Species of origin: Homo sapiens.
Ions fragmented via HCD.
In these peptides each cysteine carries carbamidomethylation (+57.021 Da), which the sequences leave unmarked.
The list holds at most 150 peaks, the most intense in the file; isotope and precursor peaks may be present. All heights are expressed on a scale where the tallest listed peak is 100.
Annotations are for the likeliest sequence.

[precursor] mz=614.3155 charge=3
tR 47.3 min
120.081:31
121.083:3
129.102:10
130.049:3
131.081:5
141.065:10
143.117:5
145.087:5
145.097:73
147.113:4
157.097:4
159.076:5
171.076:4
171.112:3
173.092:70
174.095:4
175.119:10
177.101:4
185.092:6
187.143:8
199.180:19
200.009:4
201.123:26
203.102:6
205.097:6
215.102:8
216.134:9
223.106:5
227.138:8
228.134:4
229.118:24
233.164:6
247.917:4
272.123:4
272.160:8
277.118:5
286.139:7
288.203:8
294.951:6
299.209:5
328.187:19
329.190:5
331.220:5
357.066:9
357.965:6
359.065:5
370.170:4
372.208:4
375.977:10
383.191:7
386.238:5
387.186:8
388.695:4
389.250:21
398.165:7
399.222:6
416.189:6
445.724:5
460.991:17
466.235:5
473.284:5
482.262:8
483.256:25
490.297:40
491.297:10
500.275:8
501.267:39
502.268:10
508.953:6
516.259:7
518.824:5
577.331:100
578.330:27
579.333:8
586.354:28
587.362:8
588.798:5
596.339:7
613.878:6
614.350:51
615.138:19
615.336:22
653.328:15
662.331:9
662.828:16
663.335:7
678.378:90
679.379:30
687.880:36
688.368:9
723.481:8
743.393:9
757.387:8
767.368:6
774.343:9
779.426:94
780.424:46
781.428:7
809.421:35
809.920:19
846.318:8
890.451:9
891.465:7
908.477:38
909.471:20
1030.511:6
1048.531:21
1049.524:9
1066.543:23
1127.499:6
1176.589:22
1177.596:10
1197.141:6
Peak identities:
175.119 y1 +R
288.203 y2 +L
389.250 y3 +T
490.297 y4 +T
577.331 y5 +S
678.378 y6 +T
779.426 y7 +T
908.477 y8 +E
1066.543 y10 +GT
173.092 b2 +TA
272.160 b3 +V
387.186 b4 +D
500.275 b5 +L
890.451 y8-H2O
1048.531 y10-H2O
1176.589 y12-H2O
588.798 y12-H2O²⁺
662.331 y13-H2O²⁺
662.828 y13-NH3²⁺
482.262 b5-H2O
757.387 b8-H2O
145.097 a2
131.081 int GT-CO
141.065 int GT-H2O
143.117 int AV-CO
159.076 int GT
171.112 int AV
177.101 int FG-CO
185.092 int TT-H2O
201.123 int DL-CO
203.102 int TT
205.097 int FG
215.102 int VD
229.118 int DL
286.139 int AVD
328.187 int VDL
399.222 int AVDL
120.081 immonium F
121.083 immonium F M+1
174.095 b2 M+1
329.190 int VDL M+1
491.297 y4 M+1
578.330 y5 M+1
579.333 y5 M+2
663.335 y13-NH3²⁺ M+1
679.379 y6 M+1
780.424 y7 M+1
781.428 y7 M+2
1177.596 y12-H2O M+1
Peptide call: TAVDLFGAGTETTSTTLR - very high
PTMs: none | Chemical formula: C78H129N21O30 | Theoretical neutral mass: 1839.9214 Da | Share of listed intensity explained: 61% | Protein match: Cytochrome P450 2C9 (CYP2C9, P11712) | Protein positions: 290-307 | Taxon: Homo sapiens | Residues the ladder does not order: T1-A2, F6-A8, G9-T10